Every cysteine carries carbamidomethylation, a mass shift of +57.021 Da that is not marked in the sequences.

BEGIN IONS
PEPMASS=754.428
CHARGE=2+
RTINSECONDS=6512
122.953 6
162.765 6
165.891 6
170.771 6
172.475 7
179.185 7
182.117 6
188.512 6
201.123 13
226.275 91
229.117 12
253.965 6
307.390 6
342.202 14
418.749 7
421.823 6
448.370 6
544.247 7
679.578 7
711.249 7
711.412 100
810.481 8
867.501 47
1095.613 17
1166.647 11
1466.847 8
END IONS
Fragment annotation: 711.412 [y7], 810.481 [y8 +V], 867.501 [y9 +G], 1095.613 [y11 +DL], 1166.647 [y12 +A], 229.117 [b2 +DL], 342.202 [b3 +L], 201.123 [a2]
Potential peptides: {"DLLADLGVPAPTAVR": "90%"}
Modified residues: none; Molecular formula: C67H114N18O21; Theoretical neutral mass: 1506.8406 Da; Cleavages seen: 6 of 14; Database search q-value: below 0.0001; Protein match: Kinesin motor domain-containing protein (CHLRE_13g588600v5, A0A2K3D0X3); Position in protein: 835-849; Species: Chlamydomonas reinhardtii; Neutral mass: 1506.841 Da; Residues the ladder does not order: D1-L2, D5-L6, P9-R15

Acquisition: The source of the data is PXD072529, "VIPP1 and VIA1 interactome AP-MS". Species listed for the study: Synechocystis sp. PCC 6803 and Chlamydomonas reinhardtii. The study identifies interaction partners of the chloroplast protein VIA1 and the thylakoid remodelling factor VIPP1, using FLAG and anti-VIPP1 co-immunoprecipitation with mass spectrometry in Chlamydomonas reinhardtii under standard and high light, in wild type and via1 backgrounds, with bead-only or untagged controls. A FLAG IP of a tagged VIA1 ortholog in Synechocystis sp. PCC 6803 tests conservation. Recorded for this sample: extract: co-immunoprecipitation eluate, in-gel trypsin digest. Proteolysis was carried out with trypsin. Frag. method: HCD.